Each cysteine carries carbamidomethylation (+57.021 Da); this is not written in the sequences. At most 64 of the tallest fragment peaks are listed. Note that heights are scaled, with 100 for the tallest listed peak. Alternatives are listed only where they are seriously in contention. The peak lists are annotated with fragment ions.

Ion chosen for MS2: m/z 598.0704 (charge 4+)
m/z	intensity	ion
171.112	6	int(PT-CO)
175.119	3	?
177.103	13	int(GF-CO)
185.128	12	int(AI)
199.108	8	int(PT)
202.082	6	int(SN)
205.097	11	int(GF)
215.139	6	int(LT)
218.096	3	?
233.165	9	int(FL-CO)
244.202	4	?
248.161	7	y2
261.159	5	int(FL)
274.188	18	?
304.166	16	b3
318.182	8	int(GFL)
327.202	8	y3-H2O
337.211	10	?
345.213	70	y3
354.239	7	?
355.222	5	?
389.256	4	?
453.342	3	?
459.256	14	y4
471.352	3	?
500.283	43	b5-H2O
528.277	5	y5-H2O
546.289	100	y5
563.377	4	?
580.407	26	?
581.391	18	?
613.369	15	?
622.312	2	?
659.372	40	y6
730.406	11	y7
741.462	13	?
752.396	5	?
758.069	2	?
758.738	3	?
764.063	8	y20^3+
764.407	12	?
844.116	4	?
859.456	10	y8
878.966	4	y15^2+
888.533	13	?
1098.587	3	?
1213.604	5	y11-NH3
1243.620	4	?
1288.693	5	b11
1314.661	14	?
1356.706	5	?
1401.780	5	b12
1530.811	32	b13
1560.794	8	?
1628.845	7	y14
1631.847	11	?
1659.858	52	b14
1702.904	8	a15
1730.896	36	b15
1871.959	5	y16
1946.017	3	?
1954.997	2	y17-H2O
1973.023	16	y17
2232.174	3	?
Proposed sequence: VGFLTDKELREIEEAISNPTK
Conf.: firm, 99%
Other candidates: none close
Precursor error: -0.5 ppm
Explained intensity: 72%
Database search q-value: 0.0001
Taxon: Nitrososphaera viennensis
Order taken from the database: G2-F3, E8-E11, T20-K21

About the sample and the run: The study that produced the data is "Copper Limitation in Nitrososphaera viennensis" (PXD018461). Origin (species): Nitrososphaera viennensis EN76. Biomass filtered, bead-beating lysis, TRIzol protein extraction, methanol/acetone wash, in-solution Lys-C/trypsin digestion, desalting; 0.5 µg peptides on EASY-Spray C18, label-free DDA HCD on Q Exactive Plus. Experimental condition: strain: EN76; material: cells; treatment: copper limitation (TETA chelator); time: 13 days; extract: TRIzol protein extract. Proteolytic enzyme: trypsin. Mass spectrometer used: Q Exactive Plus. The software merged each recognised isotope cluster into one peak at charge 1.